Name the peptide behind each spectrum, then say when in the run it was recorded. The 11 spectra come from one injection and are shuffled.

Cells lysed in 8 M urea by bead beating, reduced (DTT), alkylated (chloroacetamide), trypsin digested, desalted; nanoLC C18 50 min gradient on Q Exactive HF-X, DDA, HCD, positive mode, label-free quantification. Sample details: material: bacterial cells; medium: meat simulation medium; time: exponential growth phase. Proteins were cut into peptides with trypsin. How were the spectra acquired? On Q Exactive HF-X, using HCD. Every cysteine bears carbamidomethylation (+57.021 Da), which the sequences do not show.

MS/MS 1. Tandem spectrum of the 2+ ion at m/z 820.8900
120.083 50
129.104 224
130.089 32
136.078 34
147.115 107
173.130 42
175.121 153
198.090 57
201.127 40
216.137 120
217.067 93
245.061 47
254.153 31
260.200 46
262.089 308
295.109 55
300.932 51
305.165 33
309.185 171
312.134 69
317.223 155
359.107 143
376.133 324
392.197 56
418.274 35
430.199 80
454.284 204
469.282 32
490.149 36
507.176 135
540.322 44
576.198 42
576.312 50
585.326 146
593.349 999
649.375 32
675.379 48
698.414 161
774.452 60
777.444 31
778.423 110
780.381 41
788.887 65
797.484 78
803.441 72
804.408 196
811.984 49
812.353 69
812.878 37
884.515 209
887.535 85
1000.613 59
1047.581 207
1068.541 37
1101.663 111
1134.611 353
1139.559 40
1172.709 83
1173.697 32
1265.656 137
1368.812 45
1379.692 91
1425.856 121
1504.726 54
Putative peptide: M[+15.9949]NNMSYSVLMHGLK (90%)
Labelled peaks:
y1-H2O	129.104
y1-NH3	130.089
Y immonium	136.078
y1	147.115
b2-CH4SO	198.090
b2-NH3	245.061
y2	260.200
b2	262.089
b3-CH4SO	312.134
y3	317.223
b3-NH3	359.107
b3	376.133
y4	454.284
b4-NH3	490.149
b4	507.176
b5-H2O	576.198
y5	585.326
y6	698.414
y7	797.484
y8	884.515
y9	1047.581
y10	1134.611
y11	1265.656
y12	1379.692
Probably mixed in: SKGPVATLLVQEGTLK, 2+, precursor 820.99. Ions: b2 216.137, y4 418.274, b5 469.282, b6 540.322, y6 675.379, y8 887.535, y9 1000.613, y10 1101.663, y11 1172.709, y14 1425.856
Eluted at 48.1 min

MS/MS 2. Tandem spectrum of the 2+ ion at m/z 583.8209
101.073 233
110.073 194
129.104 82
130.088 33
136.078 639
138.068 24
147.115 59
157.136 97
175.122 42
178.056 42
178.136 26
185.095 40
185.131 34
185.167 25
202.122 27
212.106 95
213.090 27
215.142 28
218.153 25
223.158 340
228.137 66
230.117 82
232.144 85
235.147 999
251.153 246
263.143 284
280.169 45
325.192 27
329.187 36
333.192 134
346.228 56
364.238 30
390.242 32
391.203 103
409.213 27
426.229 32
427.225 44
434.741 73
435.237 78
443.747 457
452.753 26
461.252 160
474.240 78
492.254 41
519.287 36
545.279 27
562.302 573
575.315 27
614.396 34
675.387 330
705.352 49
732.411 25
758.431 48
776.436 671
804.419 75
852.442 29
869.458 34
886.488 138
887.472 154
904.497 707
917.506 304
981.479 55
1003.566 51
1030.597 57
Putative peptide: YVQTLTQTGR (99%)
Labelled peaks:
Q immonium	101.073
Y immonium	136.078
y1	175.122
QT-CO internal	202.122
QT-H2O internal	212.106
TL internal	215.142
VQ internal	228.137
QT internal	230.117
y2	232.144
a2	235.147
b2	263.143
VQT internal	329.187
y3	333.192
b3	391.203
y8-H2O²⁺	443.747
y8²⁺	452.753
y4	461.252
b4-H2O	474.240
b4	492.254
y5-NH3	545.279
y5	562.302
y6	675.387
y7-H2O	758.431
y7	776.436
y8-H2O	886.488
y8-NH3	887.472
y8	904.497
y9	1003.566
Eluted at 31.9 min

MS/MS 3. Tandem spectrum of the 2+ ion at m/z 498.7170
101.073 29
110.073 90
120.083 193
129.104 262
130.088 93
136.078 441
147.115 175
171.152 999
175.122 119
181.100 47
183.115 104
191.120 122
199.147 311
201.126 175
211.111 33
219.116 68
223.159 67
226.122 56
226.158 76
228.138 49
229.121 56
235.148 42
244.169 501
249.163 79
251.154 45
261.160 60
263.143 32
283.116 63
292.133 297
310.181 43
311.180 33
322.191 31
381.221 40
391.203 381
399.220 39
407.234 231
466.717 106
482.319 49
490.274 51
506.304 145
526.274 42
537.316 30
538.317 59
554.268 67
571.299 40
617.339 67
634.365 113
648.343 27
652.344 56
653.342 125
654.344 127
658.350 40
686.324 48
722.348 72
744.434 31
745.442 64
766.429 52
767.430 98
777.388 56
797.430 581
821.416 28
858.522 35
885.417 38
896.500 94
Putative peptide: M[+15.9949]YDYFNK (98%)
Labelled peaks:
F immonium	120.083
y1-NH3	130.088
Y immonium	136.078
y1	147.115
y2	261.160
a2	283.116
y3-NH3	391.203
y4-NH3	554.268
y4	571.299
y5	686.324
Eluted at 37.4 min

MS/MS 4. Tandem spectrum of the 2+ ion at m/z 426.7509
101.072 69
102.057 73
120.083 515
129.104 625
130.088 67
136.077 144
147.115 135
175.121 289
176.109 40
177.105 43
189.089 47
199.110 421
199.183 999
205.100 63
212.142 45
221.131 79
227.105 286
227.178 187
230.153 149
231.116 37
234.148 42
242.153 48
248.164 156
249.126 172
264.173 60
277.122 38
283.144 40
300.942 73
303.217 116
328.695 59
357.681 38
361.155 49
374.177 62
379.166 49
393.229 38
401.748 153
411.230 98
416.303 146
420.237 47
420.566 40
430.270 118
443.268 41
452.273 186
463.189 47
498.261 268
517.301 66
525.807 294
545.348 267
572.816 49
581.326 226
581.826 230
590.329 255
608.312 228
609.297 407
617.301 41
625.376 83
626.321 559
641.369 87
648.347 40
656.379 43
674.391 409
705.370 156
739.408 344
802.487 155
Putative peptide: IIQSYTK (99%)
Labelled peaks:
Q immonium	101.072
y1-H2O	129.104
y1-NH3	130.088
Y immonium	136.077
y1	147.115
a2	199.183
b2	227.178
y2-H2O	230.153
y2	248.164
QSY-H2O internal	361.155
QSY internal	379.166
y3	411.230
y4	498.261
y5-H2O	608.312
y5-NH3	609.297
y5	626.321
y6	739.408
Probably mixed in: PEFTKEEIKR, 3+, precursor 426.24. Ions: y1 175.121, b2 227.105, y2 303.217, b3 374.177, y3 416.303, y4 545.348, y5 674.391, y6 802.487
Eluted at 28.1 min

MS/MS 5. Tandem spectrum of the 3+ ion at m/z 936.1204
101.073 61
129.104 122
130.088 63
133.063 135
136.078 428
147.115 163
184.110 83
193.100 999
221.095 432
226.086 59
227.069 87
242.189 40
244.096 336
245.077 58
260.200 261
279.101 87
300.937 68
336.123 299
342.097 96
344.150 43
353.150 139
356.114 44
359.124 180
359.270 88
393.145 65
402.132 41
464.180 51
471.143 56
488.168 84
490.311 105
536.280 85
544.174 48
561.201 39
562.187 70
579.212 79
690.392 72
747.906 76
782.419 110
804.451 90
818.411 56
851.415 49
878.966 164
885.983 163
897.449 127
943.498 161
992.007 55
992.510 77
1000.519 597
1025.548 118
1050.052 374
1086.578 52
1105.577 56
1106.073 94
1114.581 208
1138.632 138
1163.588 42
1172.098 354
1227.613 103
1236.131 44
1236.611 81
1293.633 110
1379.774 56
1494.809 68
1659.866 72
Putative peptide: GYDQDEVNDYLDQIIKDYEMVLK (99%)
Labelled peaks:
Q immonium	101.073
y1-H2O	129.104
y1-NH3	130.088
Y immonium	136.078
y1	147.115
a2	193.100
b2	221.095
y2-H2O	242.189
DQ internal	244.096
y2	260.200
YD internal	279.101
b3	336.123
DEV internal	344.150
DQD internal	359.124
y3	359.270
NDY internal	393.145
b4	464.180
DQDE internal	488.168
y4	490.311
b5-H2O	561.201
b5-NH3	562.187
b5	579.212
y11²⁺	690.392
y12²⁺	747.906
y6	782.419
y13²⁺	804.451
y14²⁺	885.983
y7	897.449
y15²⁺	943.498
y16-NH3²⁺	992.007
y16-NH3²⁺+i	992.510
y16²⁺	1000.519
y8	1025.548
y17²⁺	1050.052
y18-H2O²⁺	1105.577
y18-H2O²⁺+i	1106.073
y18²⁺	1114.581
y9	1138.632
y19²⁺	1172.098
y20-NH3²⁺	1227.613
y20²⁺	1236.131
y21²⁺	1293.633
y11	1379.774
y12	1494.809
Eluted at 69.3 min

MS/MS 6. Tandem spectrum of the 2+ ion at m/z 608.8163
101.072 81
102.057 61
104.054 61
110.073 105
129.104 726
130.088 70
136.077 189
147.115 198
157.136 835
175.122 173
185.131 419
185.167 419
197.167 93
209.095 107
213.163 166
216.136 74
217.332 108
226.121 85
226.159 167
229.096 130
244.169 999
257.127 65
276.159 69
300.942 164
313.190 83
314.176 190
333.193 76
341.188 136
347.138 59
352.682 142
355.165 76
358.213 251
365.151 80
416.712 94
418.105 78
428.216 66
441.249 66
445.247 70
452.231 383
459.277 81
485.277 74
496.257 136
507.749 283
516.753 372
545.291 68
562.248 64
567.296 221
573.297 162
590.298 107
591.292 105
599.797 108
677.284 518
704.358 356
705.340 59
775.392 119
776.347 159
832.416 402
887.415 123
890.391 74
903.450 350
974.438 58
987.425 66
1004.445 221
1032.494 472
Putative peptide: AIEAGAHAYASR (99%)
Labelled peaks:
E immonium	102.057
H immonium	110.073
Y immonium	136.077
a2	157.136
y1	175.122
b2	185.131
b3	314.176
y3	333.193
y6²⁺	352.682
y8²⁺	416.712
y9²⁺	452.231
y4	496.257
y10-H2O²⁺	507.749
y10²⁺	516.753
y5	567.296
y11²⁺	573.297
y6	704.358
y7	775.392
y8	832.416
y9	903.450
y10	1032.494
Eluted at 26.8 min

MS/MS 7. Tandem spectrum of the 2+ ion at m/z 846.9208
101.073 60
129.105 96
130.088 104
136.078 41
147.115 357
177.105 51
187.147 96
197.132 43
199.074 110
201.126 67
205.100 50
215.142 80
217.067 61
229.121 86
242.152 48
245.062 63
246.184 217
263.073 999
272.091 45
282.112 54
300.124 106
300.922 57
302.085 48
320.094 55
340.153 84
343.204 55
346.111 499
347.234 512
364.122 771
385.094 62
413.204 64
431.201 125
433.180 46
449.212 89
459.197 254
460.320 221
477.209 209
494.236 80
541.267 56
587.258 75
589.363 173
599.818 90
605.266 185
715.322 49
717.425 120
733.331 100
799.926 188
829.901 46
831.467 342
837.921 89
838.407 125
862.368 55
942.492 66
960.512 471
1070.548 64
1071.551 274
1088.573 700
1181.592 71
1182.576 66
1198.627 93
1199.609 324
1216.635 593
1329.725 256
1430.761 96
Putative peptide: M[+15.9949]DTLQQENQELTVK (99%)
Labelled peaks:
Q immonium	101.073
y1-H2O	129.105
y1-NH3	130.088
y1	147.115
TL-CO internal	187.147
TL-H2O internal	197.132
b2-CH4SO	199.074
TV internal	201.126
TL internal	215.142
LQ internal	242.152
b2-H2O	245.062
y2	246.184
b2	263.073
b3-CH4SO	300.124
TLQ internal	343.204
b3-H2O	346.111
y3	347.234
b3	364.122
a4	449.212
b4-H2O	459.197
y4	460.320
b4	477.209
b5-CH4SO	541.267
b5-H2O	587.258
y5	589.363
y10-H2O²⁺	599.818
b5	605.266
b6-H2O	715.322
y6	717.425
b6	733.331
y7	831.467
precursor-H2O²⁺	837.921
precursor-NH3²⁺	838.407
b7	862.368
y8	960.512
y9-NH3	1071.551
y9	1088.573
y10-H2O	1198.627
y10-NH3	1199.609
y10	1216.635
y11	1329.725
y12	1430.761
Eluted at 38.5 min

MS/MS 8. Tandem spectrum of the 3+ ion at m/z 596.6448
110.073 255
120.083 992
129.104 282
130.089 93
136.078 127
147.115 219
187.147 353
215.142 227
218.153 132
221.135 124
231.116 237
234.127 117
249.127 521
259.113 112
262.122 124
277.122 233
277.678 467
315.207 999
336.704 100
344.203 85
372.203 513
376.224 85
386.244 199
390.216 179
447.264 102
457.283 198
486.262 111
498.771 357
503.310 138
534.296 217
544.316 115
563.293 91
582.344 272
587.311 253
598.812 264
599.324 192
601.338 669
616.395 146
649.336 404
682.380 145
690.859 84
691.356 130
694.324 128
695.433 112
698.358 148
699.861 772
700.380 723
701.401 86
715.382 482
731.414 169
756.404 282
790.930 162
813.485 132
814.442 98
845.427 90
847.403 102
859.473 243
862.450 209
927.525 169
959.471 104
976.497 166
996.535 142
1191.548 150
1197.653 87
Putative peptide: EFITTAEHQDLLTNR (99%)
Labelled peaks:
H immonium	110.073
F immonium	120.083
a2	249.127
b2-H2O	259.113
b2	277.122
y3-H2O	372.203
y3	390.216
y8²⁺	498.771
y9²⁺	563.293
y10²⁺	598.812
y11²⁺	649.336
y12-H2O²⁺	690.859
y12-H2O²⁺+i	691.356
b12²⁺	699.861
y6	731.414
y13²⁺	756.404
y7	859.473
y8	996.535
Probably mixed in: ITKEDILNFNGSAAPAK, 3+, precursor 597.00. Ions: y1 147.115, b2 215.142, y2 218.153, y3 315.207, y4 386.244, y5 457.283, y6 544.316, b5 587.311, y7 601.338, y8 715.382, b7 813.485, y9 862.450, b8 927.525, y10 976.497
Eluted at 44.4 min

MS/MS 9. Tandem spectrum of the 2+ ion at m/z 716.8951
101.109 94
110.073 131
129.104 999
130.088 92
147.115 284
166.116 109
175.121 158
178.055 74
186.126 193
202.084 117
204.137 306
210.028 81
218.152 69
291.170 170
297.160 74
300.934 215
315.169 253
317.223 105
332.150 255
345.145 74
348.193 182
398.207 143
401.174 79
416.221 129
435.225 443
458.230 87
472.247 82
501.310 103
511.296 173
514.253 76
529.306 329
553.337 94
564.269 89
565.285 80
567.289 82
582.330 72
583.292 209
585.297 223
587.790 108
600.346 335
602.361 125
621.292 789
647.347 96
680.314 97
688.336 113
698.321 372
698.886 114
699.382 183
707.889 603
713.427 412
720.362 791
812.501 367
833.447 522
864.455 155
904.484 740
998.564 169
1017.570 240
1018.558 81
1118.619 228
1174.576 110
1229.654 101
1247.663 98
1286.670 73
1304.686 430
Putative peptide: KGETLAIVGESGSGK (99%)
Labelled peaks:
a1	101.109
y1-H2O	129.104
y1-NH3	130.088
y1	147.115
b2	186.126
GSG internal	202.084
y2	204.137
y3	291.170
b3-H2O	297.160
b3	315.169
y4	348.193
b4-H2O	398.207
b4	416.221
y5	435.225
a5	501.310
b5-H2O	511.296
b5	529.306
y6	564.269
b6-H2O	582.330
b6	600.346
y7	621.292
precursor-H2O²⁺	707.889
b7	713.427
y8	720.362
b8	812.501
y9	833.447
y10	904.484
b10	998.564
y11	1017.570
y12	1118.619
b13	1229.654
y13	1247.663
b14	1286.670
y14	1304.686
Eluted at 36.1 min

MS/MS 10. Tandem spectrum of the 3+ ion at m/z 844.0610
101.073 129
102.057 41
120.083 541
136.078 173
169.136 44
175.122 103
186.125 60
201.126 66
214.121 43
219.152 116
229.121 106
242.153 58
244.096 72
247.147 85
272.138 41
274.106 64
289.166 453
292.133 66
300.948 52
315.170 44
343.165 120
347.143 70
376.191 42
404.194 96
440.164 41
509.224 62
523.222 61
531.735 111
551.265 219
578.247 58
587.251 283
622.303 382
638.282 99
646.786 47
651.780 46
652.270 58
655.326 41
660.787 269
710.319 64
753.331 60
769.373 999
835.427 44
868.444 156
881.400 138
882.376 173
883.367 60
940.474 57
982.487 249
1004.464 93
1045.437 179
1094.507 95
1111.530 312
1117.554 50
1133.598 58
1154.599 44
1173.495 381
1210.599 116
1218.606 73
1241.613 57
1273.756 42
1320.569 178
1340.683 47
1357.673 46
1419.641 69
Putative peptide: SGEINHDEYQFVENVFAFDNR (99%)
Labelled peaks:
Q immonium	101.073
E immonium	102.057
F immonium	120.083
Y immonium	136.078
y1	175.122
NV-CO internal	186.125
VE-CO internal	201.126
NV internal	214.121
FV-CO internal	219.152
VE internal	229.121
EN internal	244.096
FV internal	247.147
y2-NH3	272.138
b3	274.106
y2	289.166
YQ internal	292.133
VEN internal	343.165
FVE internal	376.191
y3	404.194
b9²⁺	523.222
y4	551.265
b10-H2O²⁺	578.247
b10²⁺	587.251
y5	622.303
b11-H2O²⁺	651.780
b11-NH3²⁺	652.270
b11²⁺	660.787
b12²⁺	710.319
b7	753.331
y6	769.373
y7	868.444
b15²⁺	881.400
b8	882.376
y8	982.487
b9	1045.437
y9-NH3	1094.507
y9	1111.530
b10	1173.495
y10	1210.599
b11	1320.569
y11	1357.673
b12	1419.641
Eluted at 58.7 min

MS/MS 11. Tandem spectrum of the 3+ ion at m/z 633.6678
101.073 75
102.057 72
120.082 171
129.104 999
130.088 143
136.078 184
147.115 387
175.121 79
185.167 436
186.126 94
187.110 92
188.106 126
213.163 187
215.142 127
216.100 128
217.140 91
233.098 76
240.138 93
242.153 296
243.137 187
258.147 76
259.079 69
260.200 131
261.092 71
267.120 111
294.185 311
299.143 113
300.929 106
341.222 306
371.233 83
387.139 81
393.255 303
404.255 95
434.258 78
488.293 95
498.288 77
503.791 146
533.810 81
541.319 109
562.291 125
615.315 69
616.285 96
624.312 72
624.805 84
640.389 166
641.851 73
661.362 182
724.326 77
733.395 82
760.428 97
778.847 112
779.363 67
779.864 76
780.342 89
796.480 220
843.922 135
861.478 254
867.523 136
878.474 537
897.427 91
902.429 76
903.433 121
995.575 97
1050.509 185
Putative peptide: IVEM[+15.9949]QSEAGAAGVVHGSLK (99%)
Labelled peaks:
Q immonium	101.073
E immonium	102.057
y1-H2O	129.104
y1-NH3	130.088
y1	147.115
a2	185.167
b2	213.163
GSL-H2O internal	240.138
GSL internal	258.147
y2	260.200
y4	404.255
y9²⁺	434.258
y11²⁺	498.288
y12²⁺	533.810
y5	541.319
y6	640.389
y14²⁺	641.851
y8	796.480
y17²⁺	843.922
y9	867.523
y11	995.575
Eluted at 36.6 min